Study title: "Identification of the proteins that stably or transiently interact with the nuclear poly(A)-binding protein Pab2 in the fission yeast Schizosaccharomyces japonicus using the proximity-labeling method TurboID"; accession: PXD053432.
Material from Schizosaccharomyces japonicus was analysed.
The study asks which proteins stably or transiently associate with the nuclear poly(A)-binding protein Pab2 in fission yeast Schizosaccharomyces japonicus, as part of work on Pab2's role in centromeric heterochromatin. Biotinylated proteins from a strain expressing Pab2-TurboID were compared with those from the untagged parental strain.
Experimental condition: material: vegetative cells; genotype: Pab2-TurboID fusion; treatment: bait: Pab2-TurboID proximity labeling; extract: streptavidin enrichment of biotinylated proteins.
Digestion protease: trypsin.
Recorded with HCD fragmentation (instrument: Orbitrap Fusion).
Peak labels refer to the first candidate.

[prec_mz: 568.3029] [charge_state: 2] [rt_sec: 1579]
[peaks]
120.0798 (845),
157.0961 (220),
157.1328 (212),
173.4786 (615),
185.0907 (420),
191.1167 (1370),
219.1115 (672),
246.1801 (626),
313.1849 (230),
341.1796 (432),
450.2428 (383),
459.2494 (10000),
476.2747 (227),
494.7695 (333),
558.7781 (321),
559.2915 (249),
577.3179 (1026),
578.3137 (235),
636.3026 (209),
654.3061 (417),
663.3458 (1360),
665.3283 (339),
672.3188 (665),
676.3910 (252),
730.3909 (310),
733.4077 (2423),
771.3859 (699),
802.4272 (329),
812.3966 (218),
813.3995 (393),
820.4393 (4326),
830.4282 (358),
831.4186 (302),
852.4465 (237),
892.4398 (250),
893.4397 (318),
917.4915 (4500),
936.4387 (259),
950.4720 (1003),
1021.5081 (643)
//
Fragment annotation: y2 (246.1801), y4 (476.2747), y5 (577.3179), y6 (676.3910), y7 (733.4077), y8 (820.4393), y9 (917.4915), y9(2+) (459.2494), y10(2+) (494.7695), b2 (219.1115), b6 (559.2915), y8-18 (802.4272), y9-18(2+) (450.2428), a2 (191.1167), internal-GV (157.0961), internal-PS (185.0907), internal-PSGV (341.1796), immonium F (120.0798)
Proposed sequence: FAPSGVTTEVK (very strong, 99%)
Mods: none | Formula: C51H82N12O17 | Theoretical neutral mass: 1134.5921 Da | Intensity explained: 75% | Bond coverage: 8 of 10 | Residues the ladder does not order: T8-E9, V10-K11